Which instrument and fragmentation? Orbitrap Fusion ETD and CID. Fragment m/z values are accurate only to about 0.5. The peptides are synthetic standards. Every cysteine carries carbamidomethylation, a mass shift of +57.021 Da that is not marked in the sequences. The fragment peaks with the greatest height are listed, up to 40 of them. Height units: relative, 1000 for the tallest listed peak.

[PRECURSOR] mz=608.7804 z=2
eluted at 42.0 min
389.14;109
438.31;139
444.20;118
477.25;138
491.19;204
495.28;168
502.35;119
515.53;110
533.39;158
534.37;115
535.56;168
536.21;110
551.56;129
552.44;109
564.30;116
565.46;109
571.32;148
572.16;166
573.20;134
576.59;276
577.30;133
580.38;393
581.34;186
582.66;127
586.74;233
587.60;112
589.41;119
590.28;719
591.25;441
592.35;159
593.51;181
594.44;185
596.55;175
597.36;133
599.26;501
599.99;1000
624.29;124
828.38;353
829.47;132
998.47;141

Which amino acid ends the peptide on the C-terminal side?
G = glycine.

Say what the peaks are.
438.31: y5
624.29: y6
828.38: y8
998.47: y10
389.14: b4
593.51: b6
599.99: p-H2O 2+
829.47: y8 iso1

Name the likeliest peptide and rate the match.
1. M[Oxidation]AGLGFWGHPAG [confident]

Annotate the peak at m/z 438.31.
The identity of the m/z 438.31 peak is y5: the last 5 residues (GHPAG), charge 1+.

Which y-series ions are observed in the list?
y5, y6, y8 and y10.

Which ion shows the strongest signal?
m/z 599.99 is assigned as p-H2O 2+, that is, the whole peptide after loss of water.

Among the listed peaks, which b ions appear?
b4 and b6.